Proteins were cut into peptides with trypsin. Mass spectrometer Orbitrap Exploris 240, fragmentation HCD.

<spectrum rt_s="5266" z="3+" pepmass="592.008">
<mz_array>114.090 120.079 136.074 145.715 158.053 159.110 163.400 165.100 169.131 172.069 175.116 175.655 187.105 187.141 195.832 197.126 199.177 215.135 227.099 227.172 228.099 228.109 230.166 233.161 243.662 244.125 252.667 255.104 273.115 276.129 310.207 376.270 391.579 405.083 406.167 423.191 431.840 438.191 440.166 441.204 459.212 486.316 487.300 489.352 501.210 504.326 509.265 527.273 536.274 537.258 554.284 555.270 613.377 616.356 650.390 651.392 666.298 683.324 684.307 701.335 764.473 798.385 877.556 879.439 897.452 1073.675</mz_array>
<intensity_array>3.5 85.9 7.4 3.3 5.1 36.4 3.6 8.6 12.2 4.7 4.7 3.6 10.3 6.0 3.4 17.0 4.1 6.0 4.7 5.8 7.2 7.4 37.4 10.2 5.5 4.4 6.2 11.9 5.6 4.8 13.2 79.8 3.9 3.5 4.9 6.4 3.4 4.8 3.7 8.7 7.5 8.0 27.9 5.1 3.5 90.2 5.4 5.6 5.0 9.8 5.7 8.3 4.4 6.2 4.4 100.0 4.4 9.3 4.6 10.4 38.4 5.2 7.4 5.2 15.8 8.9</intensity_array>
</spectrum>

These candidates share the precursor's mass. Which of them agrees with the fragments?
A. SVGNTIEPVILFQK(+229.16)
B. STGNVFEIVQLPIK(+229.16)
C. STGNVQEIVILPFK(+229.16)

Pick A, SVGNTIEPVILFQK(+229.16). The b and y ions that match come to 13 for A, 3 for B and 2 for C.

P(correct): 0.99
Matched peaks: y1 (376.27); y2 (504.33); y2^2+ (252.67); y3 (651.39); y4 (764.47); y5 (877.56); y7 (1073.68); b2 (187.11); b3 (244.13); b5 (459.21); b7 (701.34); b8 (798.39); b9 (897.45); y2-H2O (486.32); y2-NH3 (487.30); b5-H2O (441.20); b6-H2O (554.28); b6-NH3 (555.27); b7-H2O (683.32); b7-NH3 (684.31); b9-H2O (879.44); a2 (159.11); int PV-CO (169.13); int GN (172.07); int TI-CO (187.14); int PV (197.13); int IL-CO (199.18); int TI (215.14); int EP (227.10); int IL (227.17); int GNT-H2O (255.10); int GNT (273.12); int FQ (276.13); int PVI (310.21); immonium F (120.08); whole tag (230.17)